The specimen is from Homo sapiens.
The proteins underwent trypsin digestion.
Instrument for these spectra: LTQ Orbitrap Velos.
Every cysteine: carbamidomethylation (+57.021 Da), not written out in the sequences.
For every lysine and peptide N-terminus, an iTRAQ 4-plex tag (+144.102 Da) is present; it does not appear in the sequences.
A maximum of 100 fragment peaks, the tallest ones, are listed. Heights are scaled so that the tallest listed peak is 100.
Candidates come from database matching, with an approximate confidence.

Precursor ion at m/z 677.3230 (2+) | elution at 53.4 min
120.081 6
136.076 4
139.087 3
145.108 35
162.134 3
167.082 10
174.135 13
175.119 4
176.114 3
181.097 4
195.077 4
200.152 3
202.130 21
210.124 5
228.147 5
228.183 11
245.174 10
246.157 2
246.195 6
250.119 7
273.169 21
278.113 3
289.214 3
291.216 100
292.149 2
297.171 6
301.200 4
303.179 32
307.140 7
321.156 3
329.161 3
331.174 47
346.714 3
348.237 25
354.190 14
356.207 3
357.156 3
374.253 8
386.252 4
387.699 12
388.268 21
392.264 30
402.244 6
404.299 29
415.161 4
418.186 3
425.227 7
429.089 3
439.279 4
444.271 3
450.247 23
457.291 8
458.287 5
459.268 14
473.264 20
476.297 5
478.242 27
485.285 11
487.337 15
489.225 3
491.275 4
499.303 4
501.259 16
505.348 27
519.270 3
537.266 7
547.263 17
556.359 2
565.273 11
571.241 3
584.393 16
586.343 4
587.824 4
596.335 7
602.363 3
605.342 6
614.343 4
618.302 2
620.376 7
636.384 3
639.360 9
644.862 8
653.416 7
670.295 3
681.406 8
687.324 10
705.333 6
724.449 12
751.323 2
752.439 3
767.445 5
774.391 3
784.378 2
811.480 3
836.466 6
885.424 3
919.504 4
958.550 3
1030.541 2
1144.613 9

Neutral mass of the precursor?
A neutral mass of 1352.631 Da follows from (m/z − 1.00728) × 2.

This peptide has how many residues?
Its length is 8 residues.

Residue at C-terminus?
The residue is lysine (K).

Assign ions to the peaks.
y1 at 291.216; y2 at 392.264; y3 at 505.348; y4 at 620.376; y5 at 767.445; b1 at 273.169; y2-H2O at 374.253; y3-H2O at 487.337; y4-H2O at 602.363; y6-H3PO4 at 836.466; b2-CH4SO at 356.207; b3-H3PO4 at 489.225; b5-H3PO4 at 751.323; a1 at 245.174; imm. F at 120.081

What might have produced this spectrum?
QM[Oxidation]S[Phospho]FDLTK
How sure: 0.99
Next best: none

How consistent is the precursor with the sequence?
Since the calculated m/z is 677.3218, the error works out to +1.7 ppm.

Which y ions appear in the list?
y1, y2, y3, y4 and y5.